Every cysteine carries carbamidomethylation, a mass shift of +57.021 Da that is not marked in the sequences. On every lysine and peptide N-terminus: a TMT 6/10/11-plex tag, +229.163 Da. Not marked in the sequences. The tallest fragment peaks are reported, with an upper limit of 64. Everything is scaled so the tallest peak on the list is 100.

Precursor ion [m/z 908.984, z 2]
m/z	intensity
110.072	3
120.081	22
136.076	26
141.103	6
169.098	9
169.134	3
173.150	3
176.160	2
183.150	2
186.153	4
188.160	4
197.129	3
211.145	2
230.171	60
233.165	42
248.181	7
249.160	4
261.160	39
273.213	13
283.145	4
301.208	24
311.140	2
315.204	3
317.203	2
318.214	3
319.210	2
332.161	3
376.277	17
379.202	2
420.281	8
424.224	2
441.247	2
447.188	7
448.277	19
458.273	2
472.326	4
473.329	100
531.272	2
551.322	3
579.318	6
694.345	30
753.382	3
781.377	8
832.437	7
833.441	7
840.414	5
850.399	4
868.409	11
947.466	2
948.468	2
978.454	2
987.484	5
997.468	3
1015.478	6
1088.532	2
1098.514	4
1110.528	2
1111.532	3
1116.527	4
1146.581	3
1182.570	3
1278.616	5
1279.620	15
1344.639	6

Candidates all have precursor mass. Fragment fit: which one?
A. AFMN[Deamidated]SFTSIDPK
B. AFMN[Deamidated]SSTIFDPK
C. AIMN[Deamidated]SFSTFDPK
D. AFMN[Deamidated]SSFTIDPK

AFMN[Deamidated]SSFTIDPK, labeled D. Tally of matched b and y ions: 9 for A, 9 for B, 5 for C and 11 for D.

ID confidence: 99%
Annotated peaks:
376.277: y1 +K
473.329: y2 +P
301.208: b1 +A
448.277: b2 +F
579.318: b3 +M
694.345: b4 +N[Deamidated]
781.377: b5 +S
868.409: b6 +S
1015.478: b7 +F
1116.527: b8 +T
1344.639: b10 +ID
850.399: b6-H2O
997.468: b7-H2O
1098.514: b8-H2O
273.213: a1
420.281: a2
551.322: a3
753.382: a5
840.414: a6
987.484: a7
1088.532: a8
120.081: imm F
230.171: cleaved tag